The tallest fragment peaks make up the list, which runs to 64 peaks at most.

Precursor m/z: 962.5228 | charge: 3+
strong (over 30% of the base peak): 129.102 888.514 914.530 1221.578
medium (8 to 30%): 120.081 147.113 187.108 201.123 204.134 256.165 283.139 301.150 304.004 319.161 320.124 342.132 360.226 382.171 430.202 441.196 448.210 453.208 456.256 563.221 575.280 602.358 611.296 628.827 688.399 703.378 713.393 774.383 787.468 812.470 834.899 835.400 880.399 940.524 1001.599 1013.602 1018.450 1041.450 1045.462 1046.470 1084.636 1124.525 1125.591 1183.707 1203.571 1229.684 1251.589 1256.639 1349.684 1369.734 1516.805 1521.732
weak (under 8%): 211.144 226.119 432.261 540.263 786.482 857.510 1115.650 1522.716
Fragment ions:
129.10	y1-H2O
147.11	y1
360.23	y3
456.26	b4
628.83	b12++
688.40	y6
713.39	b7
787.47	y7
812.47	b8
888.51	y8
940.52	b9
1001.60	y9
1115.65	y10
1125.59	b11
1229.68	y11
1256.64	b12
1369.73	b13
Match: IRADLGSVQGQMISTVNNITVTQVNVK - very high
PTMs: none; Elemental formula: C122H213N37O41S; Theoretical neutral mass: 2884.5440 Da; Mass error: +0.9 ppm; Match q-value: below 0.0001; Source protein: Flagellin (flaA_1, A0AAI8MLL7)

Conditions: Organism(s): Helicobacter cinaedi CCUG 18818 = ATCC BAA-847. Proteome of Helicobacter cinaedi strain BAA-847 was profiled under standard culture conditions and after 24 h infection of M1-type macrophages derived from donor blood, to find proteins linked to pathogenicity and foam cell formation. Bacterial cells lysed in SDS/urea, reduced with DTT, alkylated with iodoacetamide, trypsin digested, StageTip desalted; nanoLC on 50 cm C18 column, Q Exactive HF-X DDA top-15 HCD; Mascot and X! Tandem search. Proteolytic enzyme: trypsin.